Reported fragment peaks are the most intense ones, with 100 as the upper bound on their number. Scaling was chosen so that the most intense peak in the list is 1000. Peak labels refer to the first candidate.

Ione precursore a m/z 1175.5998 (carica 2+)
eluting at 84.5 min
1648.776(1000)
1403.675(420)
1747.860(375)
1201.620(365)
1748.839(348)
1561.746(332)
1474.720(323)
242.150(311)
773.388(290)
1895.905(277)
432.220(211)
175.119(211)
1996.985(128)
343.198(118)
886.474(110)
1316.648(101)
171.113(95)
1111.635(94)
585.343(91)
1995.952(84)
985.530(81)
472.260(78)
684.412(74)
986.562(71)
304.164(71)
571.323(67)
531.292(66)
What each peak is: 175.119 = y1 +R; 304.164 = y2 +E; 432.220 = y3 +Q; 531.292 = y4 +V; 773.388 = y6 +NQ; 886.474 = y7 +L; 985.530 = y8 +V; 1201.620 = y10 +SE; 1316.648 = y11 +D; 1403.675 = y12 +S; 1474.720 = y13 +A; 1561.746 = y14 +S; 1648.776 = y15 +S; 1747.860 = y16 +V; 1995.952 = y18 +TF; 171.113 = b2 +GL; 242.150 = b3 +A; 585.343 = b6-H2O; 684.412 = b7-H2O
Likeliest peptide: GLAITFVSSASDSEVLNQVQER (confidence 0.99)
PTMs: none | Calculated monoisotopic mass: 2349.1812 Da | Precursor error: +1.6 ppm | Cleavages seen: 17 of 21 | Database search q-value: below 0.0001 | Precursor neutral mass: 2349.185 Da | Residues the ladder does not order: G1-L2, T5-F6, S13-E14, N17-Q18

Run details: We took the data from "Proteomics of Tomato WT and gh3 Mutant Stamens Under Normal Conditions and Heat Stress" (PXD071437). Sample from Solanum lycopersicum. Recorded for this sample: strain: Micro-Tom; material: stamens from 10 mm floral buds. The protein sample was treated with trypsin for digestion. MS/MS acquired on Q Exactive.